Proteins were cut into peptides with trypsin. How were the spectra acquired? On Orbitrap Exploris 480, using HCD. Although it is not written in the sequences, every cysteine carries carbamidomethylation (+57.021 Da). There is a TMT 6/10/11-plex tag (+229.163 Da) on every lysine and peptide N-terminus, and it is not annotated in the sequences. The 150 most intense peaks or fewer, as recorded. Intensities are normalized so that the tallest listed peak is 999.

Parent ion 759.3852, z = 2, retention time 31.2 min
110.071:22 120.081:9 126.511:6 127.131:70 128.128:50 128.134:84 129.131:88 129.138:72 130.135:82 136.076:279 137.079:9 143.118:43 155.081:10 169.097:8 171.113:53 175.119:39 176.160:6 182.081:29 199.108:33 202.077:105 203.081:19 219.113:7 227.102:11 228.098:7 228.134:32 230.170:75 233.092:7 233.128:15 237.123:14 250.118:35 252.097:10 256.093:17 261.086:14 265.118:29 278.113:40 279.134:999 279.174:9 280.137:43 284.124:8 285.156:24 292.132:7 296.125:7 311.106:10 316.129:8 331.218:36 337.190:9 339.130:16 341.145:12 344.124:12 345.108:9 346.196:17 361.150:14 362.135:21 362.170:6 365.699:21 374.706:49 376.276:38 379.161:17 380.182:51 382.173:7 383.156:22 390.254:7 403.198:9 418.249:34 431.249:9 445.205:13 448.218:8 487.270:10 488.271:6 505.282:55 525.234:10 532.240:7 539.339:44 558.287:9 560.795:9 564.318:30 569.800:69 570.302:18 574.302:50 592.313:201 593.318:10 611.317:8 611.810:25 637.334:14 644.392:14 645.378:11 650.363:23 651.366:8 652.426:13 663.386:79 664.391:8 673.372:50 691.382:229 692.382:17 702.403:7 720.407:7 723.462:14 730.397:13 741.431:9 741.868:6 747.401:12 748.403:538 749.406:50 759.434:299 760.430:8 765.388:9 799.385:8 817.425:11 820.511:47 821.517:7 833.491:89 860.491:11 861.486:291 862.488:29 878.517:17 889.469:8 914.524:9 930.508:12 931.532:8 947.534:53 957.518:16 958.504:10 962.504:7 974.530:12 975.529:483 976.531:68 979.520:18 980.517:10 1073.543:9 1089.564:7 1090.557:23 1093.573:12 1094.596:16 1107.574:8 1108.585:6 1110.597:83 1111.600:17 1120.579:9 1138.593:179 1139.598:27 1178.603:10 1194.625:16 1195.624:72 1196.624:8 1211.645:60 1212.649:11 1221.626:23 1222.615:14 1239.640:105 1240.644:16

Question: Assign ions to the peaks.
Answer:
ion	m/z
y1 +Y	182.081
y2 +P	279.134
y3 +T	380.182
b1 +T	331.218
b2 +S	418.249
b3 +S	505.282
b4 +S	592.313
b5 +V	691.382
b6 +G	748.403
b7 +L	861.486
b8 +N	975.529
b9 +Y	1138.593
b10 +T	1239.640
y3-H2O	362.170
y4-H2O	525.234
b3-H2O	487.270
b4-H2O	574.302
b5-H2O	673.372
b6-H2O	730.397
b8-H2O	957.518
b8-NH3	958.504
b9-H2O	1120.579
b10-H2O	1221.626
b10-NH3	1222.615
a2	390.254
a4	564.318
a5	663.386
a6	720.407
a7	833.491
a8	947.534
a9	1110.597
a10	1211.645
int. GL-CO	143.118
int. GL	171.113
int. TP	199.108
int. LN	228.134
int. YT-CO	237.123
int. NY-CO	250.118
int. YT	265.118
int. NY	278.113
int. GLN	285.156
int. NYT-H2O	361.150
int. NYT	379.161
int. GLNY	448.218
imm(Y)	136.076
cleaved tag	230.170
reporter	127.131
reporter	128.128
reporter	128.134
reporter	129.131
reporter	129.138
reporter	130.135
imm(Y)+i	137.079
y2+i	280.137
b3-H2O+i	488.271
b4+i	593.318
a5+i	664.391
b5+i	692.382
b6+i	749.406
b7+i	862.488
b8+i	976.531
a9+i	1111.600
b9+i	1139.598
a10+i	1212.649
b10+i	1240.644

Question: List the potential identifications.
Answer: TSSSVGLNYTPY
Posterior probability: 99%
Runners-up: none

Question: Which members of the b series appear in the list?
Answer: b1, b2, b3, b4, b5, b6, b7, b8, b9 and b10.